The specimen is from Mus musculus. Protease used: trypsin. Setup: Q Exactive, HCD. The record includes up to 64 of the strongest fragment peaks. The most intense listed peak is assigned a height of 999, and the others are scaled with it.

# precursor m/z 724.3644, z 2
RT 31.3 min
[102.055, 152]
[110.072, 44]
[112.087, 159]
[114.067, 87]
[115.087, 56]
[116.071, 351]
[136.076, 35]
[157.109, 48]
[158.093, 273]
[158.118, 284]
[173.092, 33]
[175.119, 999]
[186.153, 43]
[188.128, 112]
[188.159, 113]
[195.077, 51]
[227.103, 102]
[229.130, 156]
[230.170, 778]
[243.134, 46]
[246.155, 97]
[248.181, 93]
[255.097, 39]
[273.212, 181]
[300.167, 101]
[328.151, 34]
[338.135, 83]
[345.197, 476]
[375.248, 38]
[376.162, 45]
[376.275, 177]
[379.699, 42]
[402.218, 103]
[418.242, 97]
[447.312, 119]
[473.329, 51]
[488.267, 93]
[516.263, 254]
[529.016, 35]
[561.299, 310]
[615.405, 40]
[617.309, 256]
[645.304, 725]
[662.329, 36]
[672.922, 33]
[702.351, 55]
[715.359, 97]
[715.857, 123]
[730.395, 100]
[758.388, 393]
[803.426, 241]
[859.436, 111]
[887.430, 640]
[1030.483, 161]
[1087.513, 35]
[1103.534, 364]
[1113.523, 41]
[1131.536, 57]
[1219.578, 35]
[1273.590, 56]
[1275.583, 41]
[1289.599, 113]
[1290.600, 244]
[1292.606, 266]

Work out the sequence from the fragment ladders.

The uncharged mass of the precursor at m/z 724.3644 (2+) is 1446.714 Da.

y ions: C-terminus first, starting mass water plus a proton (19.018):
y1 175.119: +156.101 = R
y2 246.155: +71.036 = A
y4 418.242: +172.087 = a gap consistent with A + T
y5 561.299: +143.057 = E(+14.02)
y7 803.426: +242.127 = a gap consistent with E + L/I
y 1103.534: +300.108 = a gap consistent with H + Y, or N + W
Delta (MH+ - last y): 344.19 = D with the terminal +229.16

Take a proton (1.007) as the start and read the b series from the N-terminus:
b1 345.197: +344.190 = D with the terminal +229.16
b2 402.218: +57.021 = G
b3 516.263: +114.045 = N
b4 645.304: +129.041 = E
b5 758.388: +113.084 = L/I
b6 887.430: +129.042 = E
b7 1030.483: +143.053 = E(+14.02)
b8 1131.536: +101.053 = T
Delta mass, final b ion to full peptide (MH+ minus water): 298.17 = a stretch that the mass alone does not identify

The complement of y 246.155 lies 71.04 from b 1131.536: A

Peptide match (+229.16)-DGNELEE(+14.02)TAAR; calc. mass 1446.715 Da. Note that the steps do not separate L from I.

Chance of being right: 90%
Peak labels:
102.06  imm. E
112.09  imm. R-NH3
157.11  y1-H2O
158.09  y1-NH3
173.09  internal-TA
175.12  y1
229.13  y2-NH3
230.17  cleaved tag
243.13  internal-EL
246.16  y2
300.17  y3-NH3
345.20  b1
402.22  b2
418.24  y4
488.27  a3
516.26  b3
561.30  y5
617.31  a4
645.30  b4
715.36  precursor-H2O²⁺
715.86  precursor-NH3²⁺
730.40  a5
758.39  b5
803.43  y7
859.44  a6
887.43  b6
1030.48  b7
1103.53  y10
1113.52  b8-H2O
1131.54  b8